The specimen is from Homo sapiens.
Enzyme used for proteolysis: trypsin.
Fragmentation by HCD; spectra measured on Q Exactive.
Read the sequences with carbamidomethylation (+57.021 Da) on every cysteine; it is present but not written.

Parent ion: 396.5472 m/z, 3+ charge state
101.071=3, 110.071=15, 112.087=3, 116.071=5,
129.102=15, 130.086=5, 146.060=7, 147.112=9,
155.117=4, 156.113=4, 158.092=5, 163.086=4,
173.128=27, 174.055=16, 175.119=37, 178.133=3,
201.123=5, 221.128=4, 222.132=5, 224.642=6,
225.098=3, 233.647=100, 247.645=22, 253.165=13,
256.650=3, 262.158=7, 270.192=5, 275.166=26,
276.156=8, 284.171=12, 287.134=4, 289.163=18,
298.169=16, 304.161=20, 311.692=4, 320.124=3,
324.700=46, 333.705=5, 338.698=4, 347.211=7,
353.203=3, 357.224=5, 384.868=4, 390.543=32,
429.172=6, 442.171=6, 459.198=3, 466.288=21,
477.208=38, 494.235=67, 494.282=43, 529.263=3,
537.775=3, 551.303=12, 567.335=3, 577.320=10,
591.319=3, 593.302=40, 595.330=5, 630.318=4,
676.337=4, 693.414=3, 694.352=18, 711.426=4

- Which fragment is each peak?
  110.071 immonium H, 112.087 immonium R-17, 158.092 y1-17, 173.128 TV-28 internal, 175.119 y1, 201.123 TV internal, 225.098 SH internal, 247.645 b4^2, 253.165 b2-17, 270.192 b2, 287.134 y2-17, 289.163 b5-18^2, 298.169 b5^2, 304.161 y2, 320.124 W(kyn)E internal, 338.698 b6-18^2, 357.224 b3, 390.543 p-18^3, 466.288 a4, 477.208 y3-17, 494.235 y3, 494.282 b4, 529.263 y8-17^2, 537.775 y8^2, 567.335 a5, 577.320 b5-18, 593.302 y4, 595.330 b5, 676.337 y5-18, 694.352 y5

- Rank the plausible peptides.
  #1 LRSHTVW(kyn)ER | 0.90

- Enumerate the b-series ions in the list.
  b2, b3, b4 and b5.

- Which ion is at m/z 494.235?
  The ion at m/z 494.235 is y3, corresponding to the last 3 residues (WER), charge 1+.

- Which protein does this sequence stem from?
  Myomesin-2 (MYOM2, P54296), residues 160 to 168.